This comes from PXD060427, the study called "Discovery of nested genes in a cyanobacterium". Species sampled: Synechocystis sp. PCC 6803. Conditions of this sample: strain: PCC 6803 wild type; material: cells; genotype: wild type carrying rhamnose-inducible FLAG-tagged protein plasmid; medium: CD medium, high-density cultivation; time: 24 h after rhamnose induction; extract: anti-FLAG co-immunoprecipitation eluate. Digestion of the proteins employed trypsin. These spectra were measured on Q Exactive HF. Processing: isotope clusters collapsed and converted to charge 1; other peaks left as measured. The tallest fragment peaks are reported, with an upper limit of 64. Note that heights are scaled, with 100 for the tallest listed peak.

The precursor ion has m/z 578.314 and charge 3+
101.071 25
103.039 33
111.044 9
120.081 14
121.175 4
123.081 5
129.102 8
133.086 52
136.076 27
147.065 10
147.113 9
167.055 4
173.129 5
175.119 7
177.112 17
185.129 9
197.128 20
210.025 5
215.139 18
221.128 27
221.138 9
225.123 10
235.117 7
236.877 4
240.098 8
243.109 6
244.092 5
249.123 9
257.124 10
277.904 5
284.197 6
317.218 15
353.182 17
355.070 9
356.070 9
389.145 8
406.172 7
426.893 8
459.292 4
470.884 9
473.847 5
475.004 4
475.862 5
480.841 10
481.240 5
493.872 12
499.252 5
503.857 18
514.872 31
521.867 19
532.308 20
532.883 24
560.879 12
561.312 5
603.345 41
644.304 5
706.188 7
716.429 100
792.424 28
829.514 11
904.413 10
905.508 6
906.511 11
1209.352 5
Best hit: EIQQYNQILASQGLK [secure]
Mods: none; Molecular formula: C76H125N21O25; Backbone bonds with an ion: 7 of 14; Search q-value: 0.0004; Taxon: Synechocystis sp.; Measured neutral mass: 1731.920 Da
Explained peaks:
101.071 25 Q immonium
103.039 33 ?
111.044 9 ?
120.081 14 ?
121.175 4 ?
123.081 5 ?
129.102 8 y1-H2O
133.086 52 ?
136.076 27 Y immonium
147.065 10 ?
147.113 9 y1
167.055 4 ?
173.129 5 ?
175.119 7 ?
177.112 17 ?
185.129 9 ?
197.128 20 ?
210.025 5 ?
215.139 18 a2
221.128 27 ?
221.138 9 ?
225.123 10 b2-H2O
235.117 7 ?
236.877 4 ?
240.098 8 ?
243.109 6 ?
244.092 5 ?
249.123 9 ?
257.124 10 ?
277.904 5 ?
284.197 6 ?
317.218 15 y3
353.182 17 b3-H2O
355.070 9 ?
356.070 9 ?
389.145 8 ?
406.172 7 internal QYN
426.893 8 ?
459.292 4 ?
470.884 9 ?
473.847 5 ?
475.004 4 ?
475.862 5 ?
480.841 10 ?
481.240 5 b4-H2O
493.872 12 ?
499.252 5 b4
503.857 18 ?
514.872 31 ?
521.867 19 ?
532.308 20 y5
532.883 24 ?
560.879 12 ?
561.312 5 ?
603.345 41 y6
644.304 5 b5-H2O
706.188 7 ?
716.429 100 y7
792.424 28 ?
829.514 11 y8
904.413 10 b7
905.508 6 ?
906.511 11 ?
1209.352 5 ?